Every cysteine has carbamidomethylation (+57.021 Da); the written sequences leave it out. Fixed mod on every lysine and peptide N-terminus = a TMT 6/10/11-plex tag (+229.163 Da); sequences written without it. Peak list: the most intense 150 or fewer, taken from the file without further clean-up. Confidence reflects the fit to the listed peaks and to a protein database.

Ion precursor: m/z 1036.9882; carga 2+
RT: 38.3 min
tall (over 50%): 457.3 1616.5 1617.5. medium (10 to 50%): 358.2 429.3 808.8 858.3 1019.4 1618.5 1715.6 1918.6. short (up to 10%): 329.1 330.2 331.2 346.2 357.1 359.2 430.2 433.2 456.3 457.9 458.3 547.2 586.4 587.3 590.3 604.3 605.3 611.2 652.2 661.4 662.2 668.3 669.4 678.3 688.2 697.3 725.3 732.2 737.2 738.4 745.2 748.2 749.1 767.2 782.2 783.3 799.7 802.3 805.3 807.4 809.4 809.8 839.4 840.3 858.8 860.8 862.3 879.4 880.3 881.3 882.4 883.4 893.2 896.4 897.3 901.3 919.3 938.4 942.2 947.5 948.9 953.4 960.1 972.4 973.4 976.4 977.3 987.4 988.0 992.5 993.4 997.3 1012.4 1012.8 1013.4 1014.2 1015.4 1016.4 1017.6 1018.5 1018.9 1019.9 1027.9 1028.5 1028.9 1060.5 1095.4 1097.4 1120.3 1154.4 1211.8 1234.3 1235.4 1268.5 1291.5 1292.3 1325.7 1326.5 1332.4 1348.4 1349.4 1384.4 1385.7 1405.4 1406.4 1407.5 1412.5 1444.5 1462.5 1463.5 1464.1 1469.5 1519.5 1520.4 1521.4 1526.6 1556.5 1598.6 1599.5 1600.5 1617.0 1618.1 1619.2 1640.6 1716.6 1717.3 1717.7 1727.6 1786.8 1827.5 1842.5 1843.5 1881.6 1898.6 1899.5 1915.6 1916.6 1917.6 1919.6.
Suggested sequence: QVPGGGGGGGSGGGGGSGGGGSGGGR (confidence 99%)
Monoisotopic mass: 2071.9583 Da
Mass error: +1.7 ppm
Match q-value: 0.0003
Source protein: Signal recognition particle subunit SRP68 (SRP68, Q9UHB9)
Location: 6-31
Taxon: Homo sapiens
Residues the ladder does not order: S11-G12, G23-R26
Fragment matches: 330.2 (a1); 358.2 (b1); 359.2 (b1 13C); 429.3 (a2); 433.2 (y5); 457.3 (b2); 587.3 (y8-NH3); 604.3 (y8); 611.2 (b4); 661.4 (y9); 668.3 (b5); 725.3 (b6); 748.2 (y10); 782.2 (b7); 783.3 (b7 13C); 805.3 (y11); 808.8 (y24 2+); 839.4 (b8); 840.3 (b8 13C); 858.3 (y25 2+); 862.3 (y12); 879.4 (b9-NH3); 896.4 (b9); 897.3 (b9 13C); 919.3 (y13); 953.4 (b10); 976.4 (y14); 1012.4 (a11); 1015.4 (y15-H2O); 1016.4 (y15-NH3); 1017.6 (y15-NH3 13C); 1097.4 (b12); 1120.3 (y16); 1154.4 (b13); 1234.3 (y18); 1235.4 (y18 13C); 1268.5 (b15); 1291.5 (y19); 1292.3 (y19 13C); 1325.7 (b16); 1326.5 (b16 13C); 1348.4 (y20); 1349.4 (y20 13C); 1405.4 (y21); 1406.4 (y21 13C); 1444.5 (y22-H2O); 1462.5 (y22); 1469.5 (b18); 1519.5 (y23); 1520.4 (y23 13C); 1598.6 (y24-H2O); 1599.5 (y24-NH3); 1600.5 (y24-NH3 13C); 1616.5 (y24); 1640.6 (b21); 1715.6 (y25); 1716.6 (y25 13C); 1727.6 (b22)

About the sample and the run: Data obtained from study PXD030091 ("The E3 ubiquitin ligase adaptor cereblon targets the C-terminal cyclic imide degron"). Species listed for the study: Homo sapiens and Bos taurus. Sample conditions: strain: HEK293T; material: cells. Enzymatic digestion was performed using trypsin. MS/MS on Orbitrap Fusion Lumos, fragmentation by CID. Fragments were measured at unit resolution, so match them within 0.5 m/z.